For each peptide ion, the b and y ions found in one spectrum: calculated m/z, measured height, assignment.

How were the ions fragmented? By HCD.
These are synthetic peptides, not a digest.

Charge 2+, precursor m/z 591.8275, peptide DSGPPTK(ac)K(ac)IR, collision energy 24
175.119	8	y1+
203.066	1	b2+
288.203	4	y2+
357.140	6	b4+
413.761	5	y6++
458.309	6	y3+
462.287	100	y7++
490.798	63	y8++
534.314	5	y9++
628.414	6	y4+
729.462	4	y5+
826.515	35	y6+
895.452	1	b8+
923.567	9	y7+
980.589	5	y8+
1008.536	3	b9+

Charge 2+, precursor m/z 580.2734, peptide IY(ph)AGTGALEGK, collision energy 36
147.113	14	y1+
204.134	53	y2+
333.177	33	y3+
357.121	100	b2+
428.158	19	b3+
446.261	34	y4+
485.180	7	b4+
517.298	11	y5+
574.320	26	y6+
643.249	5	b6+
675.367	15	y7+
732.389	38	y8+
803.426	73	y9+
1046.455	41	y10+

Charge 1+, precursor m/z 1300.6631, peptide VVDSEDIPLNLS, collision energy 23
333.177	1	y3+
543.314	100	y5+
645.273	9	b6+
656.398	3	y6+
758.357	21	b7+
855.409	1	b8+
968.494	2	b9+
1082.536	2	b10+
1195.620	2	b11+

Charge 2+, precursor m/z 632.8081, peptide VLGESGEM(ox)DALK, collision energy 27
147.113	5	y1+
213.160	45	b2+
260.197	2	y2+
270.181	11	b3+
331.234	2	y3+
399.224	8	b4+
433.700	5	y8++
446.261	2	y4+
486.256	2	b5+
498.221	1	y9++
526.732	7	y10++
583.274	22	y11++
593.296	4	y5+
722.339	2	y6+
779.360	17	y7+
866.392	38	y8+
995.435	8	y9+
1005.419	1	b10+
1052.456	100	y10+
1165.541	6	y11+

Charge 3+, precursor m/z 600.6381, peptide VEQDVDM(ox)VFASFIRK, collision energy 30
229.118	75	b2+
303.214	6	y2+
325.703	6	y5++
361.221	6	y6++
416.298	7	y3+
434.756	7	y7++
472.204	9	b4+
557.807	18	y9++
563.366	13	y4+
615.321	38	y10++
650.398	38	y5+
664.855	27	y11++
686.299	11	b6+
721.436	54	y6+
722.369	61	y12++
786.398	100	y13++
833.335	14	b7+
850.919	36	y14++
868.504	60	y7+
967.572	11	y8+
1229.635	12	y10+

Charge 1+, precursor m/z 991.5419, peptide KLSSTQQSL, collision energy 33
219.134	35	y2+
242.186	22	b2+
329.218	31	b3+
347.193	44	y3+
416.250	28	b4+
517.298	46	b5+
576.299	15	y5+
645.357	91	b6+
750.363	17	y7+
773.415	100	b7+
860.447	67	b8+

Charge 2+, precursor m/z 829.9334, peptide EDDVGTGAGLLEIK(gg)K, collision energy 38
147.113	10	y1+
245.077	11	b2+
360.104	52	b3+
389.251	100	y2+
502.335	42	y3+
631.377	29	y4+
744.461	26	y5+
857.545	8	y6+
914.567	23	y7+
985.604	8	y8+
1042.625	22	y9+
1143.673	8	y10+
1200.695	27	y11+

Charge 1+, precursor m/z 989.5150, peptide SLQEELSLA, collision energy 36
201.123	100	b2+
203.139	8	y2+
290.171	2	y3+
329.182	75	b3+
458.225	56	b4+
587.267	19	b5+
700.351	3	b6+

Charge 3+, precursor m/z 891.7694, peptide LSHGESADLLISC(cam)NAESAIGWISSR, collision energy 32
175.119	14	y1+
201.123	4	b2+
262.151	5	y2+
349.183	41	y3+
445.248	3	y8++
455.717	8	b9++
462.267	40	y4+
512.259	10	b10++
524.246	5	b5+
568.801	4	b11++
611.278	3	b6+
612.317	4	b12++
648.346	26	y5+
682.315	5	b7+
705.368	100	y6+
784.872	13	b15++
797.342	39	b8+
818.452	51	y7+
882.441	10	y16++
889.489	32	y8+
910.427	78	b9+
976.521	66	y9+
1023.511	81	b10+
1105.564	44	y10+
1136.595	40	b11+
1176.601	24	y11+
1223.627	9	b12+
1290.644	15	y12+
1450.674	11	y13+
1537.706	25	y14+
1650.790	4	y15+

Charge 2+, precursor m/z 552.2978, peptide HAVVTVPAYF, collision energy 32
166.086	100	y1+
209.103	14	b2+
308.172	14	b3+
329.150	34	y2+
352.708	7	b7++
407.240	16	b4+
497.239	15	y4+
508.288	19	b5+
607.356	70	b6+
704.409	3	b7+
775.446	38	b8+
938.509	8	b9+

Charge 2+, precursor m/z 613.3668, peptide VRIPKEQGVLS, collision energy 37
219.134	43	y2+
256.177	81	b2+
297.708	5	b5++
362.229	16	b6++
369.261	100	b3+
426.259	22	b7++
454.769	30	b8++
466.314	16	b4+
504.303	25	b9++
560.846	9	b10++
594.409	64	b5+
723.451	40	b6+
851.510	29	b7+
857.473	6	y8+
908.531	34	b8+
1007.600	25	b9+

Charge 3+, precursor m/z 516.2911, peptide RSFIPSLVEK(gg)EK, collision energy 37
147.113	6	y1+
244.140	4	b2+
276.155	9	y2+
301.176	2	b5++
344.692	2	b6++
373.706	2	y5++
391.209	48	b3+
504.293	100	b4+
515.290	3	b9++
518.293	40	y3+
522.290	3	y8++
647.336	58	y4+
688.378	60	b6+
746.404	50	y5+
801.462	31	b7+
859.488	13	y6+
900.530	3	b8+
946.520	14	y7+
1029.573	1	b9+
1043.573	4	y8+